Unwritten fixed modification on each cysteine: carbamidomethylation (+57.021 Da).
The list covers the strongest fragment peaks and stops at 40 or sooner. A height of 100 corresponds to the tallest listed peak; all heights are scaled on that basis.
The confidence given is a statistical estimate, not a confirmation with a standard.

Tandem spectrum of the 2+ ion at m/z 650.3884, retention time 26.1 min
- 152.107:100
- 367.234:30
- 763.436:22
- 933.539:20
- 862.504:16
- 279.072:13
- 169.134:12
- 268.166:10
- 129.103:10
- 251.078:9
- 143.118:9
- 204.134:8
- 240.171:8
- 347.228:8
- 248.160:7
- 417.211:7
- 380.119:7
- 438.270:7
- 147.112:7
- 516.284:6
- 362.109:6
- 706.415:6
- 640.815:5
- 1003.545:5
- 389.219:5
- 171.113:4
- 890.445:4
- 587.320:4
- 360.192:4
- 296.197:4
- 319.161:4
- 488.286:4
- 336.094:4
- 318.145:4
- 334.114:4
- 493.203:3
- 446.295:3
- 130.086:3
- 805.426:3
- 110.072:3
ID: GLK(cr)AVGPYVVTK
Estimated probability: 99%
Formula: C62H102N14O16
Monoisotopic mass: 1298.7598 Da
Explained intensity: 42%
Backbone bonds with an ion: 9 of 11
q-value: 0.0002
Order not shown by the fragments: G1-L2, P7-Y8
Fragment ions:
  129.103 y_1-18
  130.086 y_1-17
  143.118 a_2
  147.112 y_1
  171.113 b_2
  248.160 y_2
  318.145 internal GPY
  347.228 y_3
  360.192 internal PYV
  367.234 b_3
  417.211 internal VGPY
  438.270 b_4
  446.295 y_4
  706.415 y_6
  763.436 y_7
  862.504 y_8
  933.539 y_9

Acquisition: In terms of species, the sample is from Escherichia coli. Sample conditions: material: whole-cell protein; genotype: wild type; extract: crotonyl-lysine peptide enrichment. Peptides were generated by digestion with trypsin. For these measurements the instrument was Q Exactive and fragmentation was done by HCD.